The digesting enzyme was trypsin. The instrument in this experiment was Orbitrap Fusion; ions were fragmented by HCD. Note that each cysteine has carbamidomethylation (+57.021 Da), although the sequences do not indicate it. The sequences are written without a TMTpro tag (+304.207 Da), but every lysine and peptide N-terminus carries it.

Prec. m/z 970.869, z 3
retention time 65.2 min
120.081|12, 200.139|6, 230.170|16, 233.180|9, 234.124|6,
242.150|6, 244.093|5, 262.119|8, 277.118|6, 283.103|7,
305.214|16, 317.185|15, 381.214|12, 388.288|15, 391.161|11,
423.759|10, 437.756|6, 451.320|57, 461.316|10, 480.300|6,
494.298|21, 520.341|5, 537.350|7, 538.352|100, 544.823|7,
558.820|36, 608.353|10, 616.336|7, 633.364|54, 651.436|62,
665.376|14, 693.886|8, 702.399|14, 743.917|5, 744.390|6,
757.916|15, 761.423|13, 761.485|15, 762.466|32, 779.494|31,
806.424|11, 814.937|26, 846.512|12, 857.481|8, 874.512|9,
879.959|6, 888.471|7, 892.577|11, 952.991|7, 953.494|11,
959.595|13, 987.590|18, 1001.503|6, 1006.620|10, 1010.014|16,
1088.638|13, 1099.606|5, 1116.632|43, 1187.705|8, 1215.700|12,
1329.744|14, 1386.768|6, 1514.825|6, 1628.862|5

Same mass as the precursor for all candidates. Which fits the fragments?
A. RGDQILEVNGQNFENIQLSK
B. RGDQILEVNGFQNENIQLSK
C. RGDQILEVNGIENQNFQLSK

Selected: A, RGDQILEVNGQNFENIQLSK.

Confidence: very high
Fragment ions: 120.081 is imm F, 234.124 is internal NF-CO, 242.150 is internal QI, 244.093 is internal DQ, 262.119 is internal NF, 277.118 is internal FE, 305.214 is tag ion, 317.185 is b3 2+, 381.214 is b4 2+, 391.161 is internal NFE, 437.756 is b5 2+, 451.320 is y1, 461.316 is b1, 494.298 is b6 2+, 520.341 is y2-H2O, 538.352 is y2, 558.820 is b7 2+, 608.353 is b8 2+, 616.336 is b3-NH3, 633.364 is b3, 651.436 is y3, 665.376 is b9 2+, 693.886 is b10 2+, 744.390 is b4-NH3, 757.916 is b11 2+, 761.423 is b4, 761.485 is y4-H2O, 762.466 is y4-NH3, 779.494 is y4, 806.424 is b12-NH3 2+, 814.937 is b12 2+, 846.512 is a5, 857.481 is b5-NH3, 874.512 is b5, 879.959 is b13-NH3 2+, 888.471 is b13 2+, 892.577 is y5, 952.991 is b14 2+, 953.494 is y14-H2O 2+, 959.595 is a6, 987.590 is b6, 1001.503 is b15-NH3 2+, 1006.620 is y6, 1010.014 is b15 2+, 1088.638 is a7, 1099.606 is b7-NH3, 1116.632 is b7, 1187.705 is a8, 1215.700 is b8, 1329.744 is b9, 1386.768 is b10, 1514.825 is b11, 1628.862 is b12